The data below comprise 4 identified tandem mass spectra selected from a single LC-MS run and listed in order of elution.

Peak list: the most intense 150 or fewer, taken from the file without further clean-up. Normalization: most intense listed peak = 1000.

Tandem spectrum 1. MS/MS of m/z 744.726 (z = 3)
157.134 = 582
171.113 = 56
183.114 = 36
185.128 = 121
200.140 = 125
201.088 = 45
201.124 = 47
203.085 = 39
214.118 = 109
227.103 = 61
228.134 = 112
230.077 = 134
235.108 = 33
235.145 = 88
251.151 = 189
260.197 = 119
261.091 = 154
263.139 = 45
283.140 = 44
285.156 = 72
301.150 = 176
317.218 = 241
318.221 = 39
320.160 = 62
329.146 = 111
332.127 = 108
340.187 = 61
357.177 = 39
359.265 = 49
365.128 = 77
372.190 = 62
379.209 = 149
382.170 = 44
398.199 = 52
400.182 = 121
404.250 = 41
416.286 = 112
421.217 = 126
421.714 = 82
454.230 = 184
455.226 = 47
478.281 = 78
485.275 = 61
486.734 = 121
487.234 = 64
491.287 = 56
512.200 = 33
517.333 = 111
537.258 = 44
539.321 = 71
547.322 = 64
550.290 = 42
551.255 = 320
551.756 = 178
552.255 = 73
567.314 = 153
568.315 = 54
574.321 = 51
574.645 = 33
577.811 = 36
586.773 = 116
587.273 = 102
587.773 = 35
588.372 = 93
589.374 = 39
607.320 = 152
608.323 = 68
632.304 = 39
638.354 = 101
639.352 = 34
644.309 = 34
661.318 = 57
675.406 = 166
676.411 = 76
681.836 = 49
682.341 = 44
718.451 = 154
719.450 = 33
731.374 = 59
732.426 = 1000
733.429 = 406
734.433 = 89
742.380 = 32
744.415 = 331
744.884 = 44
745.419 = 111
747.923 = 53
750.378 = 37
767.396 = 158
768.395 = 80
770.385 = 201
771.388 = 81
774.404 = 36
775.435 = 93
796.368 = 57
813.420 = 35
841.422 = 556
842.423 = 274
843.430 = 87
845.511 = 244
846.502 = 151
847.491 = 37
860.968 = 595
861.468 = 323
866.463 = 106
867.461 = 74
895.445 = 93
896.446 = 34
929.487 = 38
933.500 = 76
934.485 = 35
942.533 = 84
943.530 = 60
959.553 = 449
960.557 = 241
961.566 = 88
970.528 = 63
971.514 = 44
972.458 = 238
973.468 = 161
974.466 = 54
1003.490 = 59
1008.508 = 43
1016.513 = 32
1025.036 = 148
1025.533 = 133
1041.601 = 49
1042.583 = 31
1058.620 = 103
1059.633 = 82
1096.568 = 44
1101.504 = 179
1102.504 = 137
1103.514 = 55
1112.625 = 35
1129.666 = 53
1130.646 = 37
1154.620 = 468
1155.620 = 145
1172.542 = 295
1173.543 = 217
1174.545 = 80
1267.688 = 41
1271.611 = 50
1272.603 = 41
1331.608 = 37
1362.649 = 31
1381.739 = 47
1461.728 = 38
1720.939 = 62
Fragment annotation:
  171.113 int AV
  183.114 int TV-18
  200.140 int QV-28
  201.088 int EA
  201.124 int TV
  203.085 int AM
  214.118 int VN
  228.134 int QV
  235.108 int YA
  251.151 b2
  260.197 y2
  261.091 int ME
  285.156 int AVN
  317.218 y3
  318.221 y3 iso1
  332.127 int AME
  357.177 int QVE
  372.190 int NLGS
  379.209 b3
  416.286 y4
  421.217 b7(2+)
  478.281 b4
  486.734 b8(2+)
  487.234 b8(2+) iso1
  517.333 y5
  551.255 b9(2+)
  551.756 b9(2+) iso1
  552.255 b9(2+) iso2
  586.773 b10(2+)
  587.273 b10(2+) iso1
  587.773 b10(2+) iso2
  588.372 y6
  589.374 y6 iso1
  607.320 b5
  608.323 b5 iso1
  675.406 y7
  676.411 y7 iso1
  732.426 y8
  733.429 y8 iso1
  734.433 y8 iso2
  770.385 b6
  771.388 b6 iso1
  841.422 b7
  842.423 b7 iso1
  843.430 b7 iso2
  845.511 y9
  942.533 y10-17
  943.530 y10-17 iso1
  959.553 y10
  960.557 y10 iso1
  961.566 y10 iso2
  972.458 b8
  973.468 b8 iso1
  974.466 b8 iso2
  1041.601 y11-17
  1058.620 y11
  1059.633 y11 iso1
  1101.504 b9
  1102.504 b9 iso1
  1103.514 b9 iso2
  1112.625 y12-17
  1129.666 y12
  1172.542 b10
  1173.543 b10 iso1
  1174.545 b10 iso2
  1271.611 b11
ID: LHQVEYAMEAVNLGSATVGLK isolated at M+2
Reliability: 99%
Elemental formula: C98H160N26O31S
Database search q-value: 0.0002
Species: Psylliodes chrysocephalus
Precursor neutral mass: 2231.156 Da (M+2 peak)

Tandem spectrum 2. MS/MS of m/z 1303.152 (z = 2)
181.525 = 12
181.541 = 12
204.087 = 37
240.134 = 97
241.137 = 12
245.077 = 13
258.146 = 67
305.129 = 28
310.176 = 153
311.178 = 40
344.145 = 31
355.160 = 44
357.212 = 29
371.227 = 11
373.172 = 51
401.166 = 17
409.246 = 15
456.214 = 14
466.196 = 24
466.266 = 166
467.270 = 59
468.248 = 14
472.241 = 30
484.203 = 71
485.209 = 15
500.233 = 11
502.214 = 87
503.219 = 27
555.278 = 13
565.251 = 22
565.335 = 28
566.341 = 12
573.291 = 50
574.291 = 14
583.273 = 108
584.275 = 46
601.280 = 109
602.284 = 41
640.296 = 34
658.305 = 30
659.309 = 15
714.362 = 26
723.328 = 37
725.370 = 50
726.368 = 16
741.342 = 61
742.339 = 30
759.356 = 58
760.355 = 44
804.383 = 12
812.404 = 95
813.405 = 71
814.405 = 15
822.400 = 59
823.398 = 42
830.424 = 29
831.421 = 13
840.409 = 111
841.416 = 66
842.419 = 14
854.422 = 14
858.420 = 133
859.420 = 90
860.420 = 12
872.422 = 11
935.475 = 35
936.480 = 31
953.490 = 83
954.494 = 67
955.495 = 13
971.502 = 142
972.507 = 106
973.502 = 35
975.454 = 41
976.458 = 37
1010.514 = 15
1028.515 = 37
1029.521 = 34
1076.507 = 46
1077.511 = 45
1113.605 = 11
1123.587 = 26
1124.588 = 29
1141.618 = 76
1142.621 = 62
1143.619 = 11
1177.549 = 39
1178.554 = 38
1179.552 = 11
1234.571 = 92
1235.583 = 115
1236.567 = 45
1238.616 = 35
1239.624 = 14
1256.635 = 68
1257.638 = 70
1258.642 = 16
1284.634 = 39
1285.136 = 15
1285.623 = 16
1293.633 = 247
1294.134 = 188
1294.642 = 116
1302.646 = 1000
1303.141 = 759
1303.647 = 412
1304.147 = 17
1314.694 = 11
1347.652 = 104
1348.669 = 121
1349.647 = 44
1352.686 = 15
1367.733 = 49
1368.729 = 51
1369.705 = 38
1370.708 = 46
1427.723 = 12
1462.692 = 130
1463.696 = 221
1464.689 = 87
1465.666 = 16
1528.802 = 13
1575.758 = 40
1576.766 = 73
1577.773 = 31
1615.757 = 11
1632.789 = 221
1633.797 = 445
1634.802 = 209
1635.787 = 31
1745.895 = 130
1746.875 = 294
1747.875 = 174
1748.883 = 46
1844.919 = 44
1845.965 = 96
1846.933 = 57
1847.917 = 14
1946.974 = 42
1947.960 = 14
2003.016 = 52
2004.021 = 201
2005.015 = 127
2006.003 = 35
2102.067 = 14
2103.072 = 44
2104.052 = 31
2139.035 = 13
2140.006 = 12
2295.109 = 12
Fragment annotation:
  240.134 b2-18
  241.137 b2-18 iso1
  245.077 int DE
  258.146 b2
  310.176 y2
  311.178 y2 iso1
  344.145 int DEV
  355.160 b3-18
  357.212 int VGTV
  371.227 int GTVI
  373.172 b3
  401.166 int DEVG
  409.246 y3
  466.266 y4
  467.270 y4 iso1
  472.241 int KDEV
  484.203 b4-18
  485.209 b4-18 iso1
  502.214 b4
  503.219 b4 iso1
  565.335 y5
  566.341 y5 iso1
  573.291 a5
  574.291 a5 iso1
  583.273 b5-18
  584.275 b5-18 iso1
  601.280 b5
  602.284 b5 iso1
  640.296 b6-18
  658.305 b6
  659.309 b6 iso1
  723.328 y13-17(2+)
  725.370 y6
  726.368 y6 iso1
  741.342 b7-18
  742.339 b7-18 iso1
  759.356 b7
  760.355 b7 iso1
  812.404 y7
  813.405 y7 iso1
  814.405 y7 iso2
  830.424 a8
  831.421 a8 iso1
  840.409 b8-18
  841.416 b8-18 iso1
  842.419 b8-18 iso2
  858.420 b8
  859.420 b8 iso1
  860.420 b8 iso2
  953.490 b9-18
  954.494 b9-18 iso1
  955.495 b9-18 iso2
  971.502 b9
  972.507 b9 iso1
  973.502 b9 iso2
  975.454 y8
  976.458 y8 iso1
  1010.514 b10-18
  1028.515 b10
  1029.521 b10 iso1
  1076.507 y9
  1077.511 y9 iso1
  1123.587 b11-18
  1124.588 b11-17
  1141.618 b11
  1142.621 b11 iso1
  1143.619 b11 iso2
  1177.549 y10
  1178.554 y10 iso1
  1179.552 y10 iso2
  1234.571 y11
  1235.583 y11 iso1
  1238.616 b12-18
  1239.624 b12-18 iso1
  1256.635 b12
  1257.638 b12 iso1
  1258.642 b12 iso2
  1293.633 precursor-17(2+)
  1294.134 precursor-17(2+) iso1
  1294.642 precursor-17(2+) iso2
  1347.652 y12
  1352.686 b13-17
  1369.705 b13
  1370.708 b13 iso1
  1462.692 y13
  1463.696 y13 iso1
  1464.689 y13 iso2
  1575.758 y14
  1576.766 y14 iso1
  1577.773 y14 iso2
  1615.757 y15-17
  1632.789 y15
  1633.797 y15 iso1
  1634.802 y15 iso2
  1745.895 y16
  1844.919 y17
  2003.016 y19
  2004.021 y19 iso1
  2005.015 y19 iso2
  2006.003 y19 iso3
  2102.067 y20
  2103.072 y20 iso1
ID: EKDEVGTVIGIDLGTTYSC(cam)VGVYK isolated at M+2
Reliability: 99%
Elemental formula: C114H183N27O40S
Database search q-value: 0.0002
Species: Psylliodes chrysocephalus
Precursor neutral mass: 2604.289 Da (M+2 peak)

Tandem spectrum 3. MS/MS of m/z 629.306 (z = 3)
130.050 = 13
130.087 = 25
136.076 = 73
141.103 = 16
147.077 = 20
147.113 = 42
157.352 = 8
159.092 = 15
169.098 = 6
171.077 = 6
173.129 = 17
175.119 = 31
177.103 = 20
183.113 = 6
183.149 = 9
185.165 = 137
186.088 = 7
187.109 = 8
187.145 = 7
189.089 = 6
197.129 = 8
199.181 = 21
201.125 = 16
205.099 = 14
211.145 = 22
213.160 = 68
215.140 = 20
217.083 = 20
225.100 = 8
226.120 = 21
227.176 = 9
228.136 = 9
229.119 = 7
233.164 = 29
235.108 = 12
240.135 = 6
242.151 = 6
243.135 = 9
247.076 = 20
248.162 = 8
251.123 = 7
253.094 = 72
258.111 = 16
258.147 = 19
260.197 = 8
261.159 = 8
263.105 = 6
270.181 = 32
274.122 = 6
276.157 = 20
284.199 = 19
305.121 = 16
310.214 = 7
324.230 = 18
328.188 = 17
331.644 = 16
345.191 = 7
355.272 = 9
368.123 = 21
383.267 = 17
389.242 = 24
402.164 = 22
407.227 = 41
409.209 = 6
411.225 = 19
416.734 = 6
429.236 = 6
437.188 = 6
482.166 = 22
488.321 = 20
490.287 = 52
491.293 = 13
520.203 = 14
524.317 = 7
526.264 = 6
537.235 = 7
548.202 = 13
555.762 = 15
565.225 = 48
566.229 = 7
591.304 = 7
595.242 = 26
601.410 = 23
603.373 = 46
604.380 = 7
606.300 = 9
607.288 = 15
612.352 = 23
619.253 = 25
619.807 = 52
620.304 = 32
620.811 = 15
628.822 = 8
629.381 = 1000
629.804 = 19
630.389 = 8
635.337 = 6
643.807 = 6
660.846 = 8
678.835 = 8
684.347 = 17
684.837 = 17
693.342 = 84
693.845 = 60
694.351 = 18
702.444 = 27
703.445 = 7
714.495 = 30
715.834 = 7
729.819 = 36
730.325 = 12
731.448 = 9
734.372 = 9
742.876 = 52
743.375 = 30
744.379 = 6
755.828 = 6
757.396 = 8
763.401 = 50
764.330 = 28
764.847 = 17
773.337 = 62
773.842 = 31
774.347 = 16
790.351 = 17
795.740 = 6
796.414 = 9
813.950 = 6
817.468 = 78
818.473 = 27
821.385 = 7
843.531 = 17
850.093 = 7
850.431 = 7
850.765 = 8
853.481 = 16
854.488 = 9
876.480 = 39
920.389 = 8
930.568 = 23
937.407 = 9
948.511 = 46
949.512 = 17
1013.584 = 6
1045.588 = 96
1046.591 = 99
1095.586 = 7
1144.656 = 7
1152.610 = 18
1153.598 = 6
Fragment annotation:
  130.087 y1-17
  136.076 imm(Y)
  147.113 y1
  189.089 a2
  217.083 b2
  226.120 int PAG
  258.147 y2-18
  276.157 y2
  328.188 int DVI
  389.242 y3
  402.164 b4
  429.236 int DVIT
  490.287 y4
  491.293 y4 iso1
  537.235 a5
  548.202 b5-17
  565.225 b5
  566.229 b5 iso1
  603.373 y5
  604.380 y5 iso1
  619.253 int PAGFMD
  660.846 y12(2+)
  702.444 y6
  703.445 y6 iso1
  790.351 b8
  817.468 y7
  818.473 y7 iso1
  920.389 b9-17
  937.407 b9
  948.511 y8
  949.512 y8 iso1
  1095.586 y9
  1152.610 y10
ID: TDANYPAGFMDVITIEK isolated at M+1
Reliability: 99%
Elemental formula: C84H129N19O28S
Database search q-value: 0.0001
Species: Psylliodes chrysocephalus
Precursor neutral mass: 1884.896 Da (M+1 peak)

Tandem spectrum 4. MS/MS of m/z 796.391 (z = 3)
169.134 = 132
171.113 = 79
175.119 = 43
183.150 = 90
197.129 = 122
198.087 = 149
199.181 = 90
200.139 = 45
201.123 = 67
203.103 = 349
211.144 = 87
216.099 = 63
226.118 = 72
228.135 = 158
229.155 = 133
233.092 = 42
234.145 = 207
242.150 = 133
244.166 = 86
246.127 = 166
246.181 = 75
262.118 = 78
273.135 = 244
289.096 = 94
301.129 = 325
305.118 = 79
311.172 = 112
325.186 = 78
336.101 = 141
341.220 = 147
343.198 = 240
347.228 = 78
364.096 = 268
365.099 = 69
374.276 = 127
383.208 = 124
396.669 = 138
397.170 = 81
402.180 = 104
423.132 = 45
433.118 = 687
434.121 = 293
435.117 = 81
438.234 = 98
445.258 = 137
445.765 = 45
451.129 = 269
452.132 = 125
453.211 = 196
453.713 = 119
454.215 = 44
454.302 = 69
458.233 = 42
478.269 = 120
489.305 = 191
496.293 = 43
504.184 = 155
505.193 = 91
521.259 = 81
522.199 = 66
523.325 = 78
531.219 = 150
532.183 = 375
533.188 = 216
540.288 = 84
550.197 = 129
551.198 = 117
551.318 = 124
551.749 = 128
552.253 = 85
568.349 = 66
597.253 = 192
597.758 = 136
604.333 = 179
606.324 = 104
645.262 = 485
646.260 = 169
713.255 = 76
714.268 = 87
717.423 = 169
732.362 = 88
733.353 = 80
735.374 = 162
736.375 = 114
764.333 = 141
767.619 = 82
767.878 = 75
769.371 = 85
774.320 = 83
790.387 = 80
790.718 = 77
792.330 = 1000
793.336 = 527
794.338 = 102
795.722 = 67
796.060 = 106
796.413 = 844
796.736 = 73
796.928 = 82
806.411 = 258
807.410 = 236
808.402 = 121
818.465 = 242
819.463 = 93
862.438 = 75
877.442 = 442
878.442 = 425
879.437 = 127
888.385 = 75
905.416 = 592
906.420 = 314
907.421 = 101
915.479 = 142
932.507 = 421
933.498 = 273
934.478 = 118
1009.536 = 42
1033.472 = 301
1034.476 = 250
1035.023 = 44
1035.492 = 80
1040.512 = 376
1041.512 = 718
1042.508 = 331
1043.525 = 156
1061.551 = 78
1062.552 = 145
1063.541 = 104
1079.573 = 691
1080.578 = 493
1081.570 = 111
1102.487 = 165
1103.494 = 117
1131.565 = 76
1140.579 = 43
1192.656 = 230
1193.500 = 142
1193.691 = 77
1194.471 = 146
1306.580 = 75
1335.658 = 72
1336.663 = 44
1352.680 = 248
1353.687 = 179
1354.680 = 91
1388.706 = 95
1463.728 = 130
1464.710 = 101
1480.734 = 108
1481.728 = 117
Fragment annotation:
  198.087 int NT-18
  216.099 int NT
  229.155 y2-17
  242.150 int IQ
  246.181 y2
  262.118 int NF
  273.135 a2
  289.096 int QC(cam)
  301.129 b2
  343.198 int DKV
  374.276 y3
  396.669 b6(2+)
  397.170 b6(2+) iso1
  402.180 b3
  453.211 b7(2+)
  453.713 b7(2+) iso1
  454.215 b7(2+) iso2
  489.305 y4
  531.219 b4
  540.288 y9(2+)
  597.253 b9(2+)
  597.758 b9(2+) iso1
  604.333 y5
  645.262 b5
  646.260 b5 iso1
  717.423 y6
  732.362 y12-17(2+)
  764.333 a6
  774.320 b6-18
  792.330 b6
  793.336 b6 iso1
  794.338 b6 iso2
  795.722 precursor(3+)
  796.060 precursor(3+) iso1
  818.465 y7
  819.463 y7 iso1
  862.438 y14-17(2+)
  888.385 b7-17
  905.416 b7
  906.420 b7 iso1
  907.421 b7 iso2
  915.479 y8-17
  932.507 y8
  1033.472 b8
  1034.476 b8 iso1
  1061.551 y9-18
  1062.552 y9-17
  1079.573 y9
  1080.578 y9 iso1
  1192.656 y10
  1193.500 b9
  1306.580 b10
  1335.658 y11-17
  1336.663 y11-17 iso1
  1352.680 y11
  1353.687 y11 iso1
  1354.680 y11 iso2
  1463.728 y12-17
  1480.734 y12
  1481.728 y12 iso1
ID: HYTENFIQC(cam)IFNTLDDKVK isolated at M+2
Reliability: 99%
Elemental formula: C107H161N27O33S
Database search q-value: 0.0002
Species: Psylliodes chrysocephalus
Precursor neutral mass: 2386.151 Da (M+2 peak)

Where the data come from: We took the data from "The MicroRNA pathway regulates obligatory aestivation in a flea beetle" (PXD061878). Sample species: Psylliodes chrysocephalus. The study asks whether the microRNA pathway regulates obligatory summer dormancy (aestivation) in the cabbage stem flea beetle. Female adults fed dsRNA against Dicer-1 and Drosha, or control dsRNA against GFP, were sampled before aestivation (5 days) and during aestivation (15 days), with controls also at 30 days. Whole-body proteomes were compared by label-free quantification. Whole bodies of four females pooled, urea/thiourea extraction, chloroform/methanol precipitation, trypsin digestion in RapiGest, C18 StageTip cleanup; nano-LC reversed phase on Q Exactive HF, data-dependent top-10 HCD, label-free quantification in MaxQuant. The digesting enzyme was trypsin. Fragmentation type: HCD.